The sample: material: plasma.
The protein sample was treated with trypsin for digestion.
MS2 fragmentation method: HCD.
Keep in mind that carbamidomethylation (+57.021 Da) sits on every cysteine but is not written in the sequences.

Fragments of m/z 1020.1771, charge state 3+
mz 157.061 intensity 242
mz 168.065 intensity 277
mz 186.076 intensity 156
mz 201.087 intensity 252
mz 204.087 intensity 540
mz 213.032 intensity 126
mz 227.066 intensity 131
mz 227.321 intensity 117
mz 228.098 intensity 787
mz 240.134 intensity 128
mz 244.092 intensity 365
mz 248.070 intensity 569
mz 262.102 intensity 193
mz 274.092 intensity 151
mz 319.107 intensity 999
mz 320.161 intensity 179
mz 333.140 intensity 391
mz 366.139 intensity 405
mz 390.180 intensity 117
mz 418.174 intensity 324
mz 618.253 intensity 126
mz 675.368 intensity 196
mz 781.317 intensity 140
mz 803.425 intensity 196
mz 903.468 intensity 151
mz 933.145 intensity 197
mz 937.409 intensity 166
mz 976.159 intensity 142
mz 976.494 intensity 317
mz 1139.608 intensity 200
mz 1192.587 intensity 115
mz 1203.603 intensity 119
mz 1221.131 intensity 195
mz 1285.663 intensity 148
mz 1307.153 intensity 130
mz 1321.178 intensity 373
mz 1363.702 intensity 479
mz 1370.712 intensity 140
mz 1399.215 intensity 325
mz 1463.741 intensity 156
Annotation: 262.10 (y2), 333.14 (y3), 675.37 (y6), 803.43 (y7), 1203.60 (y10), 1139.61 (y20²⁺), 1221.13 (y21²⁺), 1285.66 (y22²⁺), 1321.18 (y23²⁺), 1370.71 (y24²⁺), 248.07 (b2), 319.11 (b3), 418.17 (b4), 618.25 (b6), 781.32 (b7), 937.41 (b9), 1192.59 (b21²⁺), 1307.15 (b23²⁺), 1363.70 (b24²⁺), 1399.22 (b25²⁺), 1463.74 (b26²⁺), 244.09 (y2-H2O), 390.18 (a4), 201.09 (internal AE), 320.16 (internal YGV)
First choice: SCAVAEYGVYVKVTSIQDWVQKTIAEN
ID confidence: 99%
Elemental formula: C136H212N34O44S; Mass error: -0.7 ppm; Share of listed intensity explained: 63%; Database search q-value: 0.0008; Precursor neutral mass: 3057.509 Da; Residues the ladder does not order: S1-C2, G8-V9, Y10-Q17, D18-V20, K22-T23